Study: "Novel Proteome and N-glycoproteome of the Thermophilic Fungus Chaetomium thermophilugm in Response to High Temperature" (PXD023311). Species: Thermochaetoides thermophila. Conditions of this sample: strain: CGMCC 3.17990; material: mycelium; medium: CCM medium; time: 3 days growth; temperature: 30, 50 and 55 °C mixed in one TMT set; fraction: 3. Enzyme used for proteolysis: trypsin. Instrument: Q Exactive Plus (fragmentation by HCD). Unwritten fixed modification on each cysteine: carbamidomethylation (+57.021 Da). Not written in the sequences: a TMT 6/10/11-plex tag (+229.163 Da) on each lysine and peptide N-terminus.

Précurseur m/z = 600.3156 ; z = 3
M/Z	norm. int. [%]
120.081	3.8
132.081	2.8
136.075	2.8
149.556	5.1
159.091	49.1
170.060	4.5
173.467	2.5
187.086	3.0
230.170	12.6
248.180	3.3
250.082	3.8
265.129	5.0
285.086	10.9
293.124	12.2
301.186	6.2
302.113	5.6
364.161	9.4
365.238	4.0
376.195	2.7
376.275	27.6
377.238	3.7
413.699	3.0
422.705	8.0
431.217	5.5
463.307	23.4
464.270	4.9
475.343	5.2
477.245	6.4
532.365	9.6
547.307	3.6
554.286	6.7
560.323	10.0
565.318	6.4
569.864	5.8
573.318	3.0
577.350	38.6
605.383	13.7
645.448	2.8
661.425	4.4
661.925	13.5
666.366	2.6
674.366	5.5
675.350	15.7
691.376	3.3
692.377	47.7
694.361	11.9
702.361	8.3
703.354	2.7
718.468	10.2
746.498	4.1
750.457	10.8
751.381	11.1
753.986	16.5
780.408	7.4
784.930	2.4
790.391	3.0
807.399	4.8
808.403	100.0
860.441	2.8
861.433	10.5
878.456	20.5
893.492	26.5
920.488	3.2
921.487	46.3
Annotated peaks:
  808.40 b6
  159.09 immonium W
  692.38 y4
  921.49 b7
  577.35 y3
  376.28 y1
  893.49 a7
  463.31 y2
  878.46 y5
  675.35 y4-17
  230.17 whole tag
  694.36 b4
  751.38 b5
  861.43 y5-17
  560.32 y3-17
  780.41 a6
  565.32 b3
  302.11 WD internal
  431.22 y5-17^2
  674.37 y4-18
  464.27 b2
  120.08 immonium F
  377.24 b1
  547.31 b3-18
  790.39 b6-18
  860.44 y5-18
  666.37 a4
ID: FSTEGGIWDNSK (high)
Mods: only the fixed ones
Calculated monoisotopic mass: 1797.9303 Da
Precursor mass error: -3.0 ppm
Intensity explained: 69%
Backbone bonds with an ion: 11 of 11
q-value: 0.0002
Species: Chaetomium thermophilum
Order taken from the database: none